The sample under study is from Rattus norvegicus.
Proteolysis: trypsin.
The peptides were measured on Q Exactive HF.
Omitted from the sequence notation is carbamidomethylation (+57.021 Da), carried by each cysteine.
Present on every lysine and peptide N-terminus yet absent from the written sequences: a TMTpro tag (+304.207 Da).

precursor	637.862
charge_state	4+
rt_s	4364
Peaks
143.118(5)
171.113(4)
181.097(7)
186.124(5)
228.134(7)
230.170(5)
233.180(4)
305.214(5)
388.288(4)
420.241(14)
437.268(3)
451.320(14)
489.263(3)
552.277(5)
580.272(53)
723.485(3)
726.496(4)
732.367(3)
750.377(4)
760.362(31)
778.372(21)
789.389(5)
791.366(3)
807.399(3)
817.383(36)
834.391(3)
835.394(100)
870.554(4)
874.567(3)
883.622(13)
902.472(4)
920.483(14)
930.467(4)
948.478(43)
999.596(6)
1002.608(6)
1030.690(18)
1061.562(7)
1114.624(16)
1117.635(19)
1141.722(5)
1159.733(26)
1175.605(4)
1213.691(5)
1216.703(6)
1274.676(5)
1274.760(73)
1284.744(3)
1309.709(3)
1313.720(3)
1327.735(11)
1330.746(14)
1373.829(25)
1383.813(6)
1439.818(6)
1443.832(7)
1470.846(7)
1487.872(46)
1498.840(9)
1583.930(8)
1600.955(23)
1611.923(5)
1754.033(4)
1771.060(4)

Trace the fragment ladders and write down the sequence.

Precursor record: m/z 637.862 | charge 4+ | neutral mass 2547.419 Da.

The y ions, taken from the C-terminus, build up from water plus a proton (19.018):
y1 451.320: +432.302 = K(+304.21)
y2 883.622: +432.302 = K(+304.21)
y3 1030.690: +147.068 = F
y4 1159.733: +129.043 = E
y5 1274.760: +115.027 = D
y6 1373.829: +99.069 = V
y7 1487.872: +114.043 = N
y8 1600.955: +113.083 = L/I
y10 1771.060: +170.105 = a gap consistent with A + V, or G + L/I
Interval from the last y ion to the full peptide (MH+): 777.37 = a gap, left open

The b series goes from the N-terminus, and its starting value is a proton (1.007):
b1 420.241: +419.234 = D with the terminal +304.21
b2 580.272: +160.031 = C(+57.02)
b4 778.372: +198.100 = a gap consistent with P + T
b5 835.394: +57.022 = G
b6 948.478: +113.084 = L/I
b7 1061.562: +113.084 = L/I
b8 1175.605: +114.043 = N
b9 1274.676: +99.071 = V

These singly charged ions give only part of the sequence: DC<198.100>GLLNVDEFKK. Read L as L or I.

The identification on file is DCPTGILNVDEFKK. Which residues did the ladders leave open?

198.100 = PT (calculated 198.100)
Total: 2547.419 Da calculated, 2547.419 Da from the precursor.

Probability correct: 0.99
Peak labels:
835.394	b5
1274.760	y5
580.272	b2
1487.872	y7
948.478	b6
817.383	b5-H2O
760.362	b4-H2O
1159.733	y4
1373.829	y6
1600.955	y8
778.372	b4
1030.690	y3
420.241	b1
451.320	y1
920.483	a6
883.622	y2
1583.930	y8-NH3
1470.846	y7-NH3
228.134	LN internal
1061.562	b7
552.277	a2
143.118	GI-CO internal
1274.676	b9
305.214	cleaved tag
1141.722	y4-H2O
1175.605	b8
1771.060	y10
750.377	a4
930.467	b6-H2O
1754.033	y10-NH3
171.113	GI internal
807.399	a5